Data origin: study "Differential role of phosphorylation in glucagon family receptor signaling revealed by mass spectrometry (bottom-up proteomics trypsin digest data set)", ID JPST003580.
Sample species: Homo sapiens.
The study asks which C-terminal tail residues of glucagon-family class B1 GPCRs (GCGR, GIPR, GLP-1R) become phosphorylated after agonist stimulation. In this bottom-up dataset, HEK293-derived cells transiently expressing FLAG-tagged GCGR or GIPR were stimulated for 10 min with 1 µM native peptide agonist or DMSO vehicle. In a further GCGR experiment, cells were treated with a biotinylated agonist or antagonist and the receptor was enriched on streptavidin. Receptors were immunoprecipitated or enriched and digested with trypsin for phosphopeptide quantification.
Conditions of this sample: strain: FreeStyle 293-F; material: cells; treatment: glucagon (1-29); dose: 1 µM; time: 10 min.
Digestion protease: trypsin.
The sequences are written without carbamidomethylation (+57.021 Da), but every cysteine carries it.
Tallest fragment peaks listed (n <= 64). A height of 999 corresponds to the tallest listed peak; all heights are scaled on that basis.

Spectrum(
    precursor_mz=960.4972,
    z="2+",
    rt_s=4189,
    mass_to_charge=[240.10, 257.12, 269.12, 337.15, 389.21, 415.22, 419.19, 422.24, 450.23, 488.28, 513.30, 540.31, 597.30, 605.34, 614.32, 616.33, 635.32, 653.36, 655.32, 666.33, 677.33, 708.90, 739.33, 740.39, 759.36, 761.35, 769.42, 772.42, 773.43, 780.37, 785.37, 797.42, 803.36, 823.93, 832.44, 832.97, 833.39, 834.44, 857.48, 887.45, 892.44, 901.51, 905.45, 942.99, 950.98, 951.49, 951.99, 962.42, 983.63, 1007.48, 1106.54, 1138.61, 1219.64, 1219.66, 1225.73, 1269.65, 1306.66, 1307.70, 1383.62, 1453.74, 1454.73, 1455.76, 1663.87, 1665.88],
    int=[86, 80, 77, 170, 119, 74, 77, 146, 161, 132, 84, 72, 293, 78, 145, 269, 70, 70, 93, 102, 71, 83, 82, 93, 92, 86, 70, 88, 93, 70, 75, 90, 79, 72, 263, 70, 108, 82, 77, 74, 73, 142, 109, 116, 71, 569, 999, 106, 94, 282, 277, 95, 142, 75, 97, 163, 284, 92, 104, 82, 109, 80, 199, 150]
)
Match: QQPLFSLVDFEQVVDR, probability 99%
Calculated monoisotopic mass: 1918.9789 Da
Matched intensity: 58%
Cleavages seen: 10 of 15
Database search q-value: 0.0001
Source protein: Gamma-tubulin complex component 4 (TUBGCP4, Q9UGJ1)
Observed mass: 1918.980 Da
Stretches of unproven order: P3-L4, F10-E11, V14-R16
Fragment assignments:
mz,ion
240.10,b_2-17
257.12,b_2
337.15,b_3-17
389.21,y_3
415.22,internal-SLVD
450.23,b_4-17
488.28,y_4
597.30,b_5-17
614.32,b_5
616.33,y_5
797.42,b_7-17
823.93,y_14-17^2+
832.44,y_14^2+
887.45,y_15-18^2+
892.44,y_7
951.49,precursor-18^2+
951.99,precursor-17^2+
1007.48,y_8
1106.54,y_9
1219.64,y_10
1306.66,y_11
1453.74,y_12
1454.73,y_12 iso1
1663.87,y_14